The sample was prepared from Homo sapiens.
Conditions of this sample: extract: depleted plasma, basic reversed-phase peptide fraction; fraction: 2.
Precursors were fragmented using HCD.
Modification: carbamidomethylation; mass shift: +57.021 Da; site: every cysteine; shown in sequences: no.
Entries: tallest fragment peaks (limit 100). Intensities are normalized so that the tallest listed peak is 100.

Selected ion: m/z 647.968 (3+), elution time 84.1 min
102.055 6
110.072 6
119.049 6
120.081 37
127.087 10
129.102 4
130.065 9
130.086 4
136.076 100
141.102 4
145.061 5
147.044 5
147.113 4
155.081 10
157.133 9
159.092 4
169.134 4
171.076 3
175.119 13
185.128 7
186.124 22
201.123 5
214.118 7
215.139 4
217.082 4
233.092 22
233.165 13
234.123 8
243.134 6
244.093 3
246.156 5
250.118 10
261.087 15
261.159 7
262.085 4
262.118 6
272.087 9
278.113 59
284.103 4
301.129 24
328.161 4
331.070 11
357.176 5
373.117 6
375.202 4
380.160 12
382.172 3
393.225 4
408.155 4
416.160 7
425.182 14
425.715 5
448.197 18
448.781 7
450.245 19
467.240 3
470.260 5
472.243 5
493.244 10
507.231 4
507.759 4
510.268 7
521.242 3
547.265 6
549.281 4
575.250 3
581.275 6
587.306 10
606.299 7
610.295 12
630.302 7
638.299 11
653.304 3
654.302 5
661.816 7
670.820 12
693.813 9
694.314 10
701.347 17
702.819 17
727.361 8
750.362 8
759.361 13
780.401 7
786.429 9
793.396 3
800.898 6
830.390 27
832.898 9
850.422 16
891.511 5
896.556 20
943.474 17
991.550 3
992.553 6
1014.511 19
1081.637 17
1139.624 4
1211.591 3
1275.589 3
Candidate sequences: {"YNFLENM(+15.99)ALENHGFAR": "99%"}
Modifications: oxidation on M7 | Theoretical neutral mass: 1940.8839 Da | Explained intensity: 60% | Protein match: Inter-alpha-trypsin inhibitor heavy chain H3 (ITIH3, Q06033) | Neutral mass: 1940.882 Da
What each peak is: 102.055 immonium E | 110.072 immonium H | 120.081 immonium F | 136.076 immonium Y | 157.133 int(AL-28) | 175.119 y1 | 185.128 int(AL) | 215.139 int(LE-28) | 233.165 int(FL-28) | 234.123 int(NF-28) | 243.134 int(LE) | 244.093 int(EN) | 246.156 y2 | 250.118 a2 | 261.087 b2-17 | 261.159 int(FL) | 262.085 int(NM(+15.99)) | 262.118 int(NF) | 278.113 b2 | 357.176 int(LEN) | 375.202 int(NFL) | 393.225 y3 | 408.155 b3-17 | 425.182 b3 | 450.245 y4 | 472.243 y8^2 | 507.759 y9^2 | 521.242 b4-17 | 549.281 y10-64^2 | 581.275 y10^2 | 587.306 y5 | 606.299 y11-64^2 | 638.299 y11^2 | 670.820 y12-64^2 | 693.813 y12-18^2 | 694.314 y12-18^2+i | 701.347 y6 | 702.819 y12^2 | 727.361 y13-64^2 | 750.362 y13-18^2 | 759.361 y13^2 | 800.898 y14-64^2 | 830.390 y7 | 832.898 y14^2 | 943.474 y8 | 1014.511 y9 | 1211.591 y11-64 | 1275.589 y11